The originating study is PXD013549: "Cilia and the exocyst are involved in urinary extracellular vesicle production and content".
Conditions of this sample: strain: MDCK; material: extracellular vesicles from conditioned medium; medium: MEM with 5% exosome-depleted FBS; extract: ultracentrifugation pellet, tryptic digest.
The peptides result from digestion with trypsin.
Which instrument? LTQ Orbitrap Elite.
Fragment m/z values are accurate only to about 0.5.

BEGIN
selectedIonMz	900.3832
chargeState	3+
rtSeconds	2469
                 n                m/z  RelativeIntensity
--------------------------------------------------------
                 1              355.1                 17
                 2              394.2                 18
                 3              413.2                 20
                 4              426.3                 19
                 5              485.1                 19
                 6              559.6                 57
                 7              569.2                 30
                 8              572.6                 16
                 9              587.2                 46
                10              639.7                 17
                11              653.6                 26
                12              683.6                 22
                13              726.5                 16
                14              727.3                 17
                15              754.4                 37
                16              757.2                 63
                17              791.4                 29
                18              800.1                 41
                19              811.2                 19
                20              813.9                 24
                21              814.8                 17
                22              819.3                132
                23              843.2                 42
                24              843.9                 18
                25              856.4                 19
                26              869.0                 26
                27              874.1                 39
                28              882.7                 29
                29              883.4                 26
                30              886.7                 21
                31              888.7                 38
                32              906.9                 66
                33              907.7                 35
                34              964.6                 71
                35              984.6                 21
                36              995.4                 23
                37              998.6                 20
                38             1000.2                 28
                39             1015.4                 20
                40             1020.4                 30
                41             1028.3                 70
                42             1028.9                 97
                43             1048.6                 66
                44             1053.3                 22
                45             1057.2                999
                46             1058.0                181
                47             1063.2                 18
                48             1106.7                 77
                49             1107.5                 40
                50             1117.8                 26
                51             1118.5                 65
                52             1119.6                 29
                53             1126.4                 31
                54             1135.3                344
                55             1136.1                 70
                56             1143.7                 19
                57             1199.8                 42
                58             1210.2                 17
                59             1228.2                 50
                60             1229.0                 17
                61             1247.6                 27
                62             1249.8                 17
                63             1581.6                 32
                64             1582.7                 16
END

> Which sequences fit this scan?
  DEGEGVGGADGAGDHQEPSQETGEATAK | confident

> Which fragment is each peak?
y22++ at 1057.2, y24++ at 1135.3, y26+++ at 819.3, y21++ at 1028.9, y23++ at 1106.7, y19++ at 964.6, y18++ at 906.9, y11+ at 1118.5, y26++ at 1228.2, b6+ at 587.2, y25++ at 1199.8, y16++ at 843.2, y25+++ at 800.1, b9-H2O+ at 754.4, b17+ at 1581.6, b6-H2O+ at 569.2, b17++ at 791.4, y11+ 13C at 1119.6, y20++ at 1000.2, y12+ at 1247.6, b19++ at 883.4, b4-H2O+ at 413.2, b12+ at 1015.4, b17+ 13C at 1582.7

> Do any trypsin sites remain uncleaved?
Missed cleavages: none.

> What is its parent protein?
A kinase-anchoring proteins AKAP-5 and AKAP-12 calmodulin (CaM)-binding domain-containing protein (A0A8C0MW20), residues 190 to 217; number of other genes with the same peptide: 4.